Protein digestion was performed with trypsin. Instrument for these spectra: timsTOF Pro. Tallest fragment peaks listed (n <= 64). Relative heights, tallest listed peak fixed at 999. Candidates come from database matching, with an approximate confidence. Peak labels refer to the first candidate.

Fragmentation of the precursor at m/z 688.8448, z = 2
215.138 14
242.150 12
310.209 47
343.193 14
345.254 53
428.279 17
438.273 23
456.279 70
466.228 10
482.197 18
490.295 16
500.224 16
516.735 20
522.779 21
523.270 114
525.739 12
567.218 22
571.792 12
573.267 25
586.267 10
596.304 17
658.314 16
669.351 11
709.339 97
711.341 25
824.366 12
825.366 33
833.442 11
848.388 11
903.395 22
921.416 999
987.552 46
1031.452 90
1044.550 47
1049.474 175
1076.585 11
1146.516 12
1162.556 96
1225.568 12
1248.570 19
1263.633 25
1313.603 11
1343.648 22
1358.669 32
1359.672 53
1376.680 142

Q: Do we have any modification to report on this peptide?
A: No.

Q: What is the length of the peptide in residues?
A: Residues: 12.

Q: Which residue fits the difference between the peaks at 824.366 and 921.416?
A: Difference 97.050, in line with proline (P) (residue mass 97.053).

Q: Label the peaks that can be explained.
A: 921.416 -> y8; 1049.474 -> y9; 1376.680 -> p; 709.339 -> y6; 1162.556 -> y10; 456.279 -> b4; 310.209 -> b3-H2O; 573.267 -> y10-NH3 2+; 438.273 -> b4-H2O; 343.193 -> TIQ internal; 215.138 -> b2; 242.150 -> IQ internal; 824.366 -> y7

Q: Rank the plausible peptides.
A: LTIQPDWGYGAR
Estimated confidence: 99%

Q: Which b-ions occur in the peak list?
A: b2 and b4.